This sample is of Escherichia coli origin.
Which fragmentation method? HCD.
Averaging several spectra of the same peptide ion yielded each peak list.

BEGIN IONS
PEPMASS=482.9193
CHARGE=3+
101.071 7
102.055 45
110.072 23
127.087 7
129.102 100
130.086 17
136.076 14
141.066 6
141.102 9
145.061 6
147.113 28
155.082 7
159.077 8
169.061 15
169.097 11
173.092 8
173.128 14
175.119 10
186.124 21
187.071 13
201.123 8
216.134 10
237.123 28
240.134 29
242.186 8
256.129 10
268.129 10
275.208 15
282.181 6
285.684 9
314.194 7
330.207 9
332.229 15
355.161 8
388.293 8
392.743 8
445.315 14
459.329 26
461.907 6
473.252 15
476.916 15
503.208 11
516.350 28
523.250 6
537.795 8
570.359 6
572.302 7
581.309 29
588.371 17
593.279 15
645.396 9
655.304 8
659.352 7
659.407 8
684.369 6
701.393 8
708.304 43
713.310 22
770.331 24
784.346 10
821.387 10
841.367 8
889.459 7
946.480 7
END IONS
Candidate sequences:
1. EGVSK(+57.02)DDAEALKK, tentative
2. EGVSKD(+57.02)DAEALKK, doubtful
3. EGVSKDD(+57.02)AEALKK, doubtful
Organism: Escherichia coli
Assignments for the leading candidate: 129.10 (y1-H2O); 102.06 (a1); 581.31 (y10++); 147.11 (y1); 459.33 (y4); 770.33 (b7-H2O); 588.37 (y5); 130.09 (y1-NH3); 275.21 (y2); 476.92 (prec-H2O+++); 169.06 (b2-H2O); 187.07 (b2); 503.21 (internal-SK(+57.02)DD); 268.13 (b3-H2O); 285.68 (y5-H2O++); 330.21 (y6++); 388.29 (y3); 159.08 (a2); 537.80 (y9++); 355.16 (b4-H2O); 659.41 (y6); 655.30 (b6-H2O); 841.37 (b8-H2O); 889.46 (y8); 659.35 (y12++); 572.30 (y10-H2O++); 570.36 (y5-H2O)